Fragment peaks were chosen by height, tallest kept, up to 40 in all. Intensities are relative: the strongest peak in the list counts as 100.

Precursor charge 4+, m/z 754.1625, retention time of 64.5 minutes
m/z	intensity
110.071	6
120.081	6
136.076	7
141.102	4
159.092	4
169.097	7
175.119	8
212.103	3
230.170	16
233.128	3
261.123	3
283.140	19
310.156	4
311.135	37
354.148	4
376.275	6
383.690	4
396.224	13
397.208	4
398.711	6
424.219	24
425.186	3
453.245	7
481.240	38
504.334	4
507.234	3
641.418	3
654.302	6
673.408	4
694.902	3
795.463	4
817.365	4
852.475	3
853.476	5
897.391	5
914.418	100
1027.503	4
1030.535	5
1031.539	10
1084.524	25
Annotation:
y1: 175.119
y13²⁺: 795.463
b6²⁺: 398.711
imm. H: 110.071
imm. F: 120.081
imm. W: 159.092
intact tag: 230.170
First choice: [TMT6plex]-LHGSGDLEAWEK[TMT6plex]GVLFASGQNLAR [0.60]
Measured neutral mass: 3012.621 Da

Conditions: Sample species: Mus musculus. The sample: strain: C57BL/6N; sex: male and female mixed in TMT set. The digest was prepared with trypsin. Acquired on Orbitrap Exploris 240 with HCD.